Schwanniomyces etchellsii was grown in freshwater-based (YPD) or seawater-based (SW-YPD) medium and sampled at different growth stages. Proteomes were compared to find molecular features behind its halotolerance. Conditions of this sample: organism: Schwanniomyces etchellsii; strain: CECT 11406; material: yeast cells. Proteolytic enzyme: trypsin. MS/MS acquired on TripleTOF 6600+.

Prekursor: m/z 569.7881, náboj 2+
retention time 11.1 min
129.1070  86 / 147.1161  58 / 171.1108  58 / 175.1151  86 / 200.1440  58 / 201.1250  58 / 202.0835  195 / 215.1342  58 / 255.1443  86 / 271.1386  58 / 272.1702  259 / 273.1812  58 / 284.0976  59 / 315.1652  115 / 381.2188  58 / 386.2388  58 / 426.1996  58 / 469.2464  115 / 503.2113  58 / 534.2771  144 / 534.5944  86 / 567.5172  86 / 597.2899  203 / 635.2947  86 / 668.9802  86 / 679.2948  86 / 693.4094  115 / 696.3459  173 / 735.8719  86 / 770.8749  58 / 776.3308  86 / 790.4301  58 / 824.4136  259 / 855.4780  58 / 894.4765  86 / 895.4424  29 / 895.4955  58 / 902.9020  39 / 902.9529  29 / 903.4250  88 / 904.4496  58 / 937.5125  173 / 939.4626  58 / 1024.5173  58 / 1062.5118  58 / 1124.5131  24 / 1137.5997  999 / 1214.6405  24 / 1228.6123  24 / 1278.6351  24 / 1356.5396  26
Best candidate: SNLQVSEAYK (firm)
Chemical formula: C49H79N13O18
Theoretical neutral mass: 1137.5666 Da
Fragment matches: 202.08 -> b2, 315.17 -> b3, 381.22 -> y3, 426.20 -> b4-NH3, 469.25 -> y8++, 597.29 -> y5, 696.35 -> y6, 824.41 -> y7, 937.51 -> y8